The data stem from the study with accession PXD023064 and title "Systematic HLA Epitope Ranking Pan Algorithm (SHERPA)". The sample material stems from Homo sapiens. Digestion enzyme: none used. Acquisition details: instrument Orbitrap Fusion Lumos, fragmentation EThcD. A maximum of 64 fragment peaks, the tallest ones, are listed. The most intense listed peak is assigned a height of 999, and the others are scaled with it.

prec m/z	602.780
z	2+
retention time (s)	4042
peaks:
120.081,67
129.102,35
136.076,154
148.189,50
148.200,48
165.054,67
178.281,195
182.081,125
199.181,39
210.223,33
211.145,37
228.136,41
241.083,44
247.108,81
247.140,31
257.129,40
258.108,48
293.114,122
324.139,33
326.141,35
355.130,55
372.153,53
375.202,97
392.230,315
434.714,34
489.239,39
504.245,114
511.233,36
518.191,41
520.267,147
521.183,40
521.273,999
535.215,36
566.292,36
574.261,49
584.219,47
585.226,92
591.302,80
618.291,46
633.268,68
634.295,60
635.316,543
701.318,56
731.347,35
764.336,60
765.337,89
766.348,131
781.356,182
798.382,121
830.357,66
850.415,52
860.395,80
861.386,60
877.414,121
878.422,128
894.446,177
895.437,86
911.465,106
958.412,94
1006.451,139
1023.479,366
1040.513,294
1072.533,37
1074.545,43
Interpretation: FVQENYLEY
Chance of being right: 99%
Competing matches: none
PTMs: none; Theoretical neutral mass: 1203.5448 Da; Intensity explained: 70%; Cleavages seen: 7 of 8; Order taken from the database: F1-V2
Fragment annotation: 120.081 [immonium F] | 136.076 [immonium Y] | 182.081 [y(1)] | 228.136 [internal VQ] | 247.140 [b(2)] | 258.108 [internal QE] | 293.114 [y(2)-H2O] | 372.153 [internal QEN] | 375.202 [b(3)] | 392.230 [c(3)] | 504.245 [b(4)] | 520.267 [c(4)-H] | 521.273 [c(4)] | 535.215 [internal QENY] | 618.291 [b(5)] | 635.316 [c(5)] | 701.318 [y(5)] | 764.336 [b(6)-NH3] | 781.356 [b(6)] | 798.382 [c(6)] | 830.357 [y(6)] | 877.414 [b(7)-NH3] | 878.422 [b(7)-NH3 M+1] | 894.446 [b(7)] | 911.465 [c(7)] | 958.412 [y(7)] | 1006.451 [b(8)-NH3] | 1023.479 [b(8)] | 1040.513 [c(8)]